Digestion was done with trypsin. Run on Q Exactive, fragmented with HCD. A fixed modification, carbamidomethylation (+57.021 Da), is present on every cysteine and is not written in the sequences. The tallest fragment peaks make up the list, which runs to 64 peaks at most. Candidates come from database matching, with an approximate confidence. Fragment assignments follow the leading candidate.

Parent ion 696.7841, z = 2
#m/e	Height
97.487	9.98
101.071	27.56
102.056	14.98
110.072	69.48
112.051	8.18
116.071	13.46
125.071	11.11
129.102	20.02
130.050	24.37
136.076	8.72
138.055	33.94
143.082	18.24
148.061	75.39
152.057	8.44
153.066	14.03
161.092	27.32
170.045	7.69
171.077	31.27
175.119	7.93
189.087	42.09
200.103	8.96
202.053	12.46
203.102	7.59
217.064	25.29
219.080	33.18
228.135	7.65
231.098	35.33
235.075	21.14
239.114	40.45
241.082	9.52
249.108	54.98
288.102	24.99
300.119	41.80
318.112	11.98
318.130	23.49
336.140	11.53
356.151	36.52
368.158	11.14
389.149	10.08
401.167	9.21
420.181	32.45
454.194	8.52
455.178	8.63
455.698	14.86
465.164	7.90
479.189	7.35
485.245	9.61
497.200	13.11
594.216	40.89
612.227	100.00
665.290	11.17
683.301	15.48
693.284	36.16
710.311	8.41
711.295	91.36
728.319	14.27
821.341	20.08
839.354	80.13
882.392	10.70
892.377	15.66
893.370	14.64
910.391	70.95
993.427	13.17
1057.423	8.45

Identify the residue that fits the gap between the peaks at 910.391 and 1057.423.
For a gap of 147.032, the match is methionine (M) with oxidation, with residue mass 147.035.

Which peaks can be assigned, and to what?
148.061 = y1, 249.108 = y2, 336.140 = y3, 239.114 = b2, 612.227 = b5, 711.295 = b6, 356.151 = b6++, 839.354 = b7, 420.181 = b7++, 910.391 = b8, 455.698 = b8++, 1057.423 = b9, 130.050 = y1-H2O, 231.098 = y2-H2O, 318.130 = y3-H2O, 465.164 = y4-H2O, 594.216 = b5-H2O, 693.284 = b6-H2O, 821.341 = b7-H2O, 892.377 = b8-H2O, 893.370 = b8-NH3, 993.427 = b9-CH4SO, 683.301 = a6, 882.392 = a8, 161.092 = int(ST-CO), 171.077 = int(ST-H2O), 189.087 = int(ST), 200.103 = int(QA), 217.064 = int(M(ox)S-H2O), 219.080 = int(AM(ox)), 228.135 = int(VQ), 235.075 = int(M(ox)S), 101.071 = imm(Q), 102.056 = imm(E), 110.072 = imm(H)

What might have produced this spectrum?
HTDEEVQAM(ox)STE (almost certain)

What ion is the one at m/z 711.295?
The peak at m/z 711.295 comes from b6, that is, the first 6 residues (HTDEEV), charge 1+.

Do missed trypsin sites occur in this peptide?
Missed cleavages: none.